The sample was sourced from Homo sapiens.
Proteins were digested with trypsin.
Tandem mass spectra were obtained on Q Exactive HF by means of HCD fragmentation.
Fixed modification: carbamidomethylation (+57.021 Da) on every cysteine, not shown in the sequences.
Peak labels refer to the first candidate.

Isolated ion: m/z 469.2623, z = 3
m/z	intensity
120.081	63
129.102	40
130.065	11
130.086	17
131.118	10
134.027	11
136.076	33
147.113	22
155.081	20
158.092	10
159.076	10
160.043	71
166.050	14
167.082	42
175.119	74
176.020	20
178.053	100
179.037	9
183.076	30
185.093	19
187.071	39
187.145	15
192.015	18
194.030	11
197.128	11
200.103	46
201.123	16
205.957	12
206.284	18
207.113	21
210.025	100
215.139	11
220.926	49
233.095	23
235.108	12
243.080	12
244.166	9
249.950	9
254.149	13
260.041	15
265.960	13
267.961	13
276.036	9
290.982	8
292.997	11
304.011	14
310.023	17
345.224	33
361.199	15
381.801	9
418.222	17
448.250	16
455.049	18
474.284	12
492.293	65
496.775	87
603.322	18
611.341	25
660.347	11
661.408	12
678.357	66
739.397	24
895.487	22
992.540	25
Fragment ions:
* 158.092 = y1-NH3
* 175.119 = y1
* 183.076 = b2-NH3
* 200.103 = b2
* 254.149 = internal PGV
* 361.199 = y2
* 448.250 = y7++
* 474.284 = y3
* 496.775 = y8++
* 611.341 = y4
* 739.397 = y5
* 895.487 = y7
* 992.540 = y8
First choice: AQITPGVQHLWR
ID confidence: 0.99
PTMs: none | Molecular formula: C64H100N20O16 | Monoisotopic mass: 1404.7626 Da | Source protein: NACHT, LRR and PYD domains-containing protein 5 (NLRP5, P59047) | Location: 820-831 | Taxon: Homo sapiens | Specificity: one end was not made by the enzyme | Residues whose order the peaks leave open: A1-Q2, I3-T4, G6-V7